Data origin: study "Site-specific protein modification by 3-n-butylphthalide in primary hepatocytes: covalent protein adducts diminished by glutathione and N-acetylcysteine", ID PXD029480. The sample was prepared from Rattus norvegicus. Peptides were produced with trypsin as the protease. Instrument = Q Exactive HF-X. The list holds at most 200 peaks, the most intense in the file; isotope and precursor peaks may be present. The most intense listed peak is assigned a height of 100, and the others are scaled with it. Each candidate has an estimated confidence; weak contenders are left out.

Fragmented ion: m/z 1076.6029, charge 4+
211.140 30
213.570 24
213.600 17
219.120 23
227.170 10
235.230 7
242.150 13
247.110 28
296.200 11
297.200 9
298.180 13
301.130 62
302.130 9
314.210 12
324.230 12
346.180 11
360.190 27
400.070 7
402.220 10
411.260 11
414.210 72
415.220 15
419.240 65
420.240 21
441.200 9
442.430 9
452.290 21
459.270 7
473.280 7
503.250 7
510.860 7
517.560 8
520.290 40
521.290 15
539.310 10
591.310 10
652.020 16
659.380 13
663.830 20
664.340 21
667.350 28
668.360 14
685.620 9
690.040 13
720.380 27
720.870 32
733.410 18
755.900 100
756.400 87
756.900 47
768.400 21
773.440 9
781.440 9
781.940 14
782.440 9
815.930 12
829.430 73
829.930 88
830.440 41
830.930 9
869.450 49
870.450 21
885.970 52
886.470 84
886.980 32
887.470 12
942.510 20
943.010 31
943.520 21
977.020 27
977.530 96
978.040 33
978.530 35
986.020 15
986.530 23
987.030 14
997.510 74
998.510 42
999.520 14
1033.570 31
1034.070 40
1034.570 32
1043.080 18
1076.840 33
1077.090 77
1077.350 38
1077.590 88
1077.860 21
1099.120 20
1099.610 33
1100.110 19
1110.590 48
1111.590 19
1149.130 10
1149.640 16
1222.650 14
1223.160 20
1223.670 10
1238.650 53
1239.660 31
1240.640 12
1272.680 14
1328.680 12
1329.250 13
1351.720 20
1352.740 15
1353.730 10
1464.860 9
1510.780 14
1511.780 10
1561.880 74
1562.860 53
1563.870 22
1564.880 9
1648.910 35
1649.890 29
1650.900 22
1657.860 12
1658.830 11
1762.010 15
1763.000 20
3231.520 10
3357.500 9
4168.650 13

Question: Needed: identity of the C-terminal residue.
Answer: Arginine, R.

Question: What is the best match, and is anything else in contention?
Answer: YHIPYRVAYYLAFLLSLLVM[+15.9949]VLSPLIQIQTTFTPFR
Confidence in the match: firm
Alternatives: none close

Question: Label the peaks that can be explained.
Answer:
ion	m/z
b12(2+)	755.900
b16-17(2+)	977.530
b13(2+) isotope	829.930
b12(2+) isotope	756.400
b14(2+) isotope	886.470
y8	997.510
y13	1561.880
b13(2+)	829.430
b3	414.210
y3	419.240
b2	301.130
y10	1238.650
b14(2+)	885.970
y7	869.450
y9	1110.590
b12(2+) 2nd isotope	756.900
y8 isotope	998.510
b17-18(2+) isotope	1034.070
y4	520.290
y14	1648.910
b16-17(2+) isotope	978.040
b17-18(2+) 2nd isotope	1034.570
b17-18(2+)	1033.570
b15(2+) isotope	943.010
y10 isotope	1239.660
y5	667.350
internal-VM[+15.9949]	247.110
b16-18(2+)	977.020
b11(2+)	720.380
b16(2+) isotope	986.530
y6	768.400
b15(2+) 2nd isotope	943.520
internal-PLIQ	452.290
y3 isotope	420.240
y7 isotope	870.450
b18(2+)	1099.120
y11	1351.720
b10(2+)	663.830
y15 isotope	1763.000
b15(2+)	942.510
y9 isotope	1111.590
y15	1762.010
y4 isotope	521.290
b16(2+)	986.020
y13(2+) isotope	781.940
b16(2+) 2nd isotope	987.030
b12	1510.780
y8 2nd isotope	999.520
internal-IQ	242.150
b13	1657.860
internal-LLS	314.210
internal-PLI	324.230
internal-VM[+15.9949]V	346.180
internal-LSPL	411.260
b12 isotope	1511.780
y3-17	402.220
b2 isotope	302.130
y13(2+) 2nd isotope	782.440
y13(2+)	781.440
internal-LLVM[+15.9949]	473.280

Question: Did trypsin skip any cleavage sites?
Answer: n = 1; after R6.

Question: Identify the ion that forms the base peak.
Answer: The ion observed at m/z 755.900 is b12(2+). It represents the first 12 residues (YHIPYRVAYYLA), charge 2+.

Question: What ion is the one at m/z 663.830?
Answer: m/z 663.830 is b10(2+): the first 10 residues (YHIPYRVAYY), charge 2+.

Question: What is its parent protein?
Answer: Sterol-4-alpha-carboxylate 3-dehydrogenase, decarboxylating (Nsdhl, Q5PPL3), residues 282 to 317.